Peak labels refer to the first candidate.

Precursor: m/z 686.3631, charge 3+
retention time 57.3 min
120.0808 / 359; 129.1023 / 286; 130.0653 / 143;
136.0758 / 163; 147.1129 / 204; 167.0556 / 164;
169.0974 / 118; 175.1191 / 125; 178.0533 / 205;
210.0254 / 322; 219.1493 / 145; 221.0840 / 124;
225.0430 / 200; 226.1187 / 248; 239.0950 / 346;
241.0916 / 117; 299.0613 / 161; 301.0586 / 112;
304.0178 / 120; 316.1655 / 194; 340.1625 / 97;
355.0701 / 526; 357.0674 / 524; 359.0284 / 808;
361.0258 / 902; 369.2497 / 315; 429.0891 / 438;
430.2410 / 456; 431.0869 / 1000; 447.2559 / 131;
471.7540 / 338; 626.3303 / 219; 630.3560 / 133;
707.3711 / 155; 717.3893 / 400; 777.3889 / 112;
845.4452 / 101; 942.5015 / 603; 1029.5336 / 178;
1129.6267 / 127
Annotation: 175.1191 y_1 +R, 430.2410 y_4 +PAS, 630.3560 y_6 +SL, 717.3893 y_7 +S, 845.4452 y_8 +Q, 942.5015 y_9 +P, 471.7540 y_9^2+, 1029.5336 y_10 +S, 707.3711 y_14^2+, 316.1655 y_3-NH3, 626.3303 b_7-H2O, 120.0808 F immonium
Proposed peptides:
- GGTPAFLPSSLSPQSSLPASR (90%)
PTMs: none; Molecular formula: C90H145N25O30; Monoisotopic mass: 2056.0589 Da; Error: +4.2 ppm; Matched intensity: 29%; Source protein: PDZ and LIM domain protein 2 (PDLIM2, Q96JY6); Taxon: Homo sapiens; Precursor neutral mass: 2056.067 Da; Order taken from the database: G1-L7, P8-L11, S16-L17, P18-S20

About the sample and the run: The sample was sourced from Homo sapiens. Conditions of this sample: material: oocyte (single cell); time: germinal vesicle stage; treatment: none (immature). Digestion protease: trypsin. The peptide ions were fragmented by HCD; the mass spectrometer was Q Exactive HF.